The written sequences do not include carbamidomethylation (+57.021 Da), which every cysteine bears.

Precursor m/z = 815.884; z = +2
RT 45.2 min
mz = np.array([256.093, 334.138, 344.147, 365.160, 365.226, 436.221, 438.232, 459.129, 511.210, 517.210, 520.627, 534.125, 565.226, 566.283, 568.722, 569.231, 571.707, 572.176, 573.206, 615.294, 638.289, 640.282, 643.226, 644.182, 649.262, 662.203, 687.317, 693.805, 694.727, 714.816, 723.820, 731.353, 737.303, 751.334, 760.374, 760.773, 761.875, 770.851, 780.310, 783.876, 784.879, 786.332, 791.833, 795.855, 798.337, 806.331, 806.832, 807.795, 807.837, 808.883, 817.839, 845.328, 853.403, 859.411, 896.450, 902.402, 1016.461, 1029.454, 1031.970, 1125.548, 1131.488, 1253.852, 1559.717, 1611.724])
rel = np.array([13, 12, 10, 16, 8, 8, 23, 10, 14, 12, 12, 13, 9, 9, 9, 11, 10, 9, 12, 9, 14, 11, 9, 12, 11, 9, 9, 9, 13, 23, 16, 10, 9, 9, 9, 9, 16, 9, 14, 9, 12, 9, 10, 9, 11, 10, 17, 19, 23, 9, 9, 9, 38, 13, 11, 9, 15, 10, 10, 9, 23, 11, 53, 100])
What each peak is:
438.232 y3+
566.283 y4+
615.294 b6+
714.816 y12-H2O++
723.820 y12++
902.402 b9+
1016.461 y8+
1131.488 y9+
1559.717 y13+
Ranking: {"ALDSLDGTEYQQYK": "99%"}
Mods: none; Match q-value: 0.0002; Neutral mass: 1629.753 Da

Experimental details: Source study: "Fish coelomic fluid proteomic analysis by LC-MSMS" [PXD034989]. Proteolysis was carried out with trypsin. Tandem mass spectra were obtained on timsTOF Pro.